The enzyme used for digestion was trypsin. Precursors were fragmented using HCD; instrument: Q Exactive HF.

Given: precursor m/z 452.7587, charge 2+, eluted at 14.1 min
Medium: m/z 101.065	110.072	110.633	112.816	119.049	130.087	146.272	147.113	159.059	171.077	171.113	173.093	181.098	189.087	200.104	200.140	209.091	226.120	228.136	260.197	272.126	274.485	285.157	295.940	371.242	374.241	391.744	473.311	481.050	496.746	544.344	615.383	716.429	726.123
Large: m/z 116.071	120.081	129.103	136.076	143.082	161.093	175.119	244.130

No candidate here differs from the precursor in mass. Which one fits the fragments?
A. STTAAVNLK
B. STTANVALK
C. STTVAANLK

A - STTAAVNLK. In terms of matched b and y ions, the counts are 8 for A, 6 for B and 6 for C.

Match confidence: very high
Labelled peaks: 129.10 -> y1-H2O; 130.09 -> y1-NH3; 147.11 -> y1; 161.09 -> a2; 171.08 -> b2-H2O; 189.09 -> b2; 226.12 -> int TAA-H2O; 244.13 -> int TAA; 260.20 -> y2; 272.13 -> b3-H2O; 285.16 -> int AVN; 374.24 -> y3; 473.31 -> y4; 544.34 -> y5; 615.38 -> y6; 716.43 -> y7